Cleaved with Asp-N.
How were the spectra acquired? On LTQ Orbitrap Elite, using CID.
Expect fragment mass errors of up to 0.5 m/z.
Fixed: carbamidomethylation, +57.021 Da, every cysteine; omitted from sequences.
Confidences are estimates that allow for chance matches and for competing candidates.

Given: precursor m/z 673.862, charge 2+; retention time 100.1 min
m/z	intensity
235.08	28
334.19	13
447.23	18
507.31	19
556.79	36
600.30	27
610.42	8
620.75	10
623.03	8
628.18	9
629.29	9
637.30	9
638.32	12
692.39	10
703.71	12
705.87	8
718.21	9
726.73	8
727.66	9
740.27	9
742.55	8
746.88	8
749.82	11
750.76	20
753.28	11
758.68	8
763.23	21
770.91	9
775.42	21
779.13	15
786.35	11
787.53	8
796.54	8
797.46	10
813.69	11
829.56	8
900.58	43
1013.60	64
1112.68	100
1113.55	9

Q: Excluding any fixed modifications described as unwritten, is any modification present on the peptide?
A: Yes. Modification list: acetylation on the N-terminus.

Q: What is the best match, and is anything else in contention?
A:
1) (ac)-SESLTRIAIVSE, probability 0.99

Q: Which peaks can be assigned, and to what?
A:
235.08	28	y2
334.19	13	y3
447.23	18	y4
507.31	19	b9 2+
556.79	36	b10 2+
600.30	27	?
610.42	8	?
620.75	10	?
623.03	8	?
628.18	9	?
629.29	9	?
637.30	9	?
638.32	12	?
692.39	10	?
703.71	12	?
705.87	8	?
718.21	9	?
726.73	8	?
727.66	9	?
740.27	9	?
742.55	8	?
746.88	8	?
749.82	11	?
750.76	20	?
753.28	11	?
758.68	8	?
763.23	21	?
770.91	9	?
775.42	21	?
779.13	15	?
786.35	11	?
787.53	8	?
796.54	8	?
797.46	10	?
813.69	11	?
829.56	8	b7
900.58	43	b8
1013.60	64	b9
1112.68	100	b10
1113.55	9	b10 isotope

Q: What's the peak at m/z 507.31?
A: The signal at m/z 507.31 is annotated b9 2+: the first 9 residues (SESLTRIAI), charge 2+.

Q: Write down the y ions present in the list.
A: y2, y3 and y4.

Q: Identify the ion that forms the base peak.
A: The peak at m/z 1112.68 is assigned to b10, which represents the first 10 residues (SESLTRIAIV), charge 1+.

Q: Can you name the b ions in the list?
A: b7, b8, b9 and b10.